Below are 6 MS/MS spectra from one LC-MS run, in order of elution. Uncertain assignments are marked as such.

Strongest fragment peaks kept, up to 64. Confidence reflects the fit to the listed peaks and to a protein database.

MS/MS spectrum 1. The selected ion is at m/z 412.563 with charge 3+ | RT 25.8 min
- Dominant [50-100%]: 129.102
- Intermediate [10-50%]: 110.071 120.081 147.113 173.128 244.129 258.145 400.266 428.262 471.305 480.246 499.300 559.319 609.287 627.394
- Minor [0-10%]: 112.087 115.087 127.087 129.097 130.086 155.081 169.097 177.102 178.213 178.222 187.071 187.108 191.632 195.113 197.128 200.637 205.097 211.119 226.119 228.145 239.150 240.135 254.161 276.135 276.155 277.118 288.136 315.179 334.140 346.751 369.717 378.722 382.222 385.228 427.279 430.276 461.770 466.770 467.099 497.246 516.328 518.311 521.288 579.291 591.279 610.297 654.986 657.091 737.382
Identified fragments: 147.11 -> y1; 276.16 -> y2; 480.25 -> y4; 609.29 -> y5; 737.38 -> y6; 228.15 -> b2; 315.18 -> b3; 428.26 -> b4; 499.30 -> b5; 627.39 -> b6; 378.72 -> b7(2+); 129.10 -> y1-18; 130.09 -> y1-17; 258.15 -> y2-18; 591.28 -> y5-18; 211.12 -> b2-17; 369.72 -> b7-18(2+); 400.27 -> a4; 471.31 -> a5; 334.14 -> internal-EGF; 112.09 -> immonium R-17; 120.08 -> immonium F
Best candidate: ARSIAKEGFEK 0.99
Monoisotopic mass: 1234.6670 Da
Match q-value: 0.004
Source protein: 60 kDa heat shock protein, mitochondrial (HSPD1, P10809)
Residues the ladder does not order: A1-R2, G8-F9

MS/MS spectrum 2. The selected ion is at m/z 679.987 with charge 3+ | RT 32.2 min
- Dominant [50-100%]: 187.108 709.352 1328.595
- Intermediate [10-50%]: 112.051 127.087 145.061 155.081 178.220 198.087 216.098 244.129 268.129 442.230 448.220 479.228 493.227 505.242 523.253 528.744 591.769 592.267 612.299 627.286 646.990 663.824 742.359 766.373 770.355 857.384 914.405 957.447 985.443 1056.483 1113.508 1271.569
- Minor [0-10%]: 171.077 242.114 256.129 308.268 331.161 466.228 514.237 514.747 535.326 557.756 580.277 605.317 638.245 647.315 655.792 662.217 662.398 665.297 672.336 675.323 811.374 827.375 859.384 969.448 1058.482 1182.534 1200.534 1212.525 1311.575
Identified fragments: 187.11 -> y2; 914.41 -> b8; 985.44 -> b9; 493.23 -> b9(2+); 1056.48 -> b10; 528.74 -> b10(2+); 1271.57 -> b13; 1328.60 -> b14; 627.29 -> b13-18(2+); 1311.58 -> b14-17; 655.79 -> b14-18(2+); 216.10 -> a2; 957.45 -> a9
Best candidate: QDLKNEGEAAASGGGPPSGGAPA 0.90
Monoisotopic mass: 2036.9399 Da
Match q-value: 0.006
Source protein: Cyclin-dependent kinase 5 activator 2 (CDK5R2, Q13319)
Residues the ladder does not order: Q1-E8, A11-G13, G15-A21, P22-A23

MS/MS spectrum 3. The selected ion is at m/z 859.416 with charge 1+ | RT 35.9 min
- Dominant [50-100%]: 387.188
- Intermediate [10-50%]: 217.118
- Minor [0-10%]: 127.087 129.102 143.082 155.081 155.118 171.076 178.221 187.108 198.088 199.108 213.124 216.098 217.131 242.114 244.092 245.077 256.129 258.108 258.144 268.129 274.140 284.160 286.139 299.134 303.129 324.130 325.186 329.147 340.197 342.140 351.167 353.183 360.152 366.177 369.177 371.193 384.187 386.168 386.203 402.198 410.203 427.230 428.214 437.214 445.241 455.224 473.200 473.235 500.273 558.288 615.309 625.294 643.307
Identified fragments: 187.11 -> y2; 274.14 -> y3; 402.20 -> y4; 473.24 -> y5; 199.11 -> b2; 286.14 -> b3; 387.19 -> b4; 256.13 -> y3-18; 384.19 -> y4-18; 455.22 -> y5-18; 643.31 -> y7-18; 369.18 -> b4-18; 258.14 -> a3; 198.09 -> internal-QS-18; 216.10 -> internal-QS
Best candidate: TPSTAQSPA 0.95
Monoisotopic mass: 858.4083 Da
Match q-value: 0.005
Source protein: Protein CLEC16A (CLEC16A, Q2KHT3)
Residues the ladder does not order: T1-P2, P8-A9

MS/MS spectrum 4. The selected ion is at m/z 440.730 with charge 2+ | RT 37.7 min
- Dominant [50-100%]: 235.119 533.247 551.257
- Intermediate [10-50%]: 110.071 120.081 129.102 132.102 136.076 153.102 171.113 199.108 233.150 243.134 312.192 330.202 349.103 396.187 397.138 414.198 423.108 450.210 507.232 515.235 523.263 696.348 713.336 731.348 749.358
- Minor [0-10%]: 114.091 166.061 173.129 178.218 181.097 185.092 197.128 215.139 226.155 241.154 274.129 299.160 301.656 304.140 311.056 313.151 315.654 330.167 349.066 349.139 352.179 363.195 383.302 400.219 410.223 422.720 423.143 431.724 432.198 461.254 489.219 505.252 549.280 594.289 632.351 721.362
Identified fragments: 132.10 -> y1; 233.15 -> y2; 330.20 -> y3; 235.12 -> b2; 450.21 -> b5; 551.26 -> b6; 749.36 -> b8; 114.09 -> y1-18; 215.14 -> y2-18; 312.19 -> y3-18; 304.14 -> b3-18; 432.20 -> b5-18; 533.25 -> b6-18; 315.65 -> b7-18(2+); 731.35 -> b8-18; 523.26 -> a6; 721.36 -> a8; 431.72 -> prec-18(2+); 171.11 -> internal-TP-28; 181.10 -> internal-TP-18; 185.09 -> internal-PS; 199.11 -> internal-TP; 313.15 -> internal-PSGA; 414.20 -> internal-PSGAT; 110.07 -> immonium H
Best candidate: HPSGATPTL 0.95
Monoisotopic mass: 879.4450 Da
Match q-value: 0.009
Source protein: AT-rich interactive domain-containing protein 1B (ARID1B, Q8NFD5)
Residues the ladder does not order: H1-P2, S3-A5

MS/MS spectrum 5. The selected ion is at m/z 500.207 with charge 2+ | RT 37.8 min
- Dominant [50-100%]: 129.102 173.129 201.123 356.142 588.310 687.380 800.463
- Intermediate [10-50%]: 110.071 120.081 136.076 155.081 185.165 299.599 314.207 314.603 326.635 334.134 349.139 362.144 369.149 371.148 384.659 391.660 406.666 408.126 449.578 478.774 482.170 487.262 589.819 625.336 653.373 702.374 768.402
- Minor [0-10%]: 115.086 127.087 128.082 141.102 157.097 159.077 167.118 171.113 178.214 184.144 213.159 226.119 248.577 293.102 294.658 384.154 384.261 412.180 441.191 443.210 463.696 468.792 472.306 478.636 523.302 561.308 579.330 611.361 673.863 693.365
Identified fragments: no assignments
Best candidate: not identified

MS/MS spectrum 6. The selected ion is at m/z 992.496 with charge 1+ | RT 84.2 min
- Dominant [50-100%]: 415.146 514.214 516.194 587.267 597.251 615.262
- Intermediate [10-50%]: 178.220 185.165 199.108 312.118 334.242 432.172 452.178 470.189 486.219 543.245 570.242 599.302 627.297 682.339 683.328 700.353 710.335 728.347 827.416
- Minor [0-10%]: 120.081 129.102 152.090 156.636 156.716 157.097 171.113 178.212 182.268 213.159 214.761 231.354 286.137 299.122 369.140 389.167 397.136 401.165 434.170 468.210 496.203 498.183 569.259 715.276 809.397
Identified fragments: 401.17 -> b4; 516.19 -> b5; 615.26 -> b6; 728.35 -> b7; 827.42 -> b8; 498.18 -> b5-18; 597.25 -> b6-18; 710.34 -> b7-18; 587.27 -> a6; 700.35 -> a7; 286.14 -> internal-IDG; 120.08 -> immonium F
Best candidate: DIDGDVLVF 0.95
Monoisotopic mass: 991.4862 Da
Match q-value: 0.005
Source protein: Rho-related BTB domain-containing protein 2 (RHOBTB2, Q9BYZ6)
Residues the ladder does not order: D1-G4

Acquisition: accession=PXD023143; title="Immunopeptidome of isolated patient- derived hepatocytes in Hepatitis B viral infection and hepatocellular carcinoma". Sample species: Homo sapiens. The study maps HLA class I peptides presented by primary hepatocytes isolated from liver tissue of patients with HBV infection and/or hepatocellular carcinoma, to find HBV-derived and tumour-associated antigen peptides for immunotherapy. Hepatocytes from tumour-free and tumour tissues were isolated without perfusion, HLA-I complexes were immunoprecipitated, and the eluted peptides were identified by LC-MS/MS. Sample details: extract: HLA-I bound peptides (immunoprecipitation). No digest: the peptides were measured without adding a protease. How were the spectra acquired? On Orbitrap Fusion Lumos, using HCD.